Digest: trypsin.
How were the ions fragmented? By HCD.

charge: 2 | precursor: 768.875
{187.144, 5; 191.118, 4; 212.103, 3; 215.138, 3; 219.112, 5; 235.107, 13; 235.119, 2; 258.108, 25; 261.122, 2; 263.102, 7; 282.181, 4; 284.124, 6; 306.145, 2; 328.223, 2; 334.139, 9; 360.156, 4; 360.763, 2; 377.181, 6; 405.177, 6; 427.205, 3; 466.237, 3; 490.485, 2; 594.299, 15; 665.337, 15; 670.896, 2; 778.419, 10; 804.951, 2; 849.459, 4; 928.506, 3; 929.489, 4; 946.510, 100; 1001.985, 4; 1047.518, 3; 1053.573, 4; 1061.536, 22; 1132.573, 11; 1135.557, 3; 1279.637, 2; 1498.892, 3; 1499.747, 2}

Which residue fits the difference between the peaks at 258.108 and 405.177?
It works out to 147.069, which fits phenylalanine (F) (residue mass 147.068).

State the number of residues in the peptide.
A total of 16 residues.

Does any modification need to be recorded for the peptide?
None to report.

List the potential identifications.
1. AADFADPALAGAGFSR - 0.99

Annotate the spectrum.
y4 (466.237), y6 (594.299), y7 (665.337), y8 (778.419), y9 (849.459), y10 (946.510), y11 (1061.536), y12 (1132.573), y13 (1279.637), b3 (258.108), b4 (405.177), y10-18 (928.506), y10-17 (929.489), a4 (377.181), FA-28 internal (191.118), FA internal (219.112), FS internal (235.107), DF internal (263.102), PAL internal (282.181), ADP internal (284.124), ADF internal (334.139)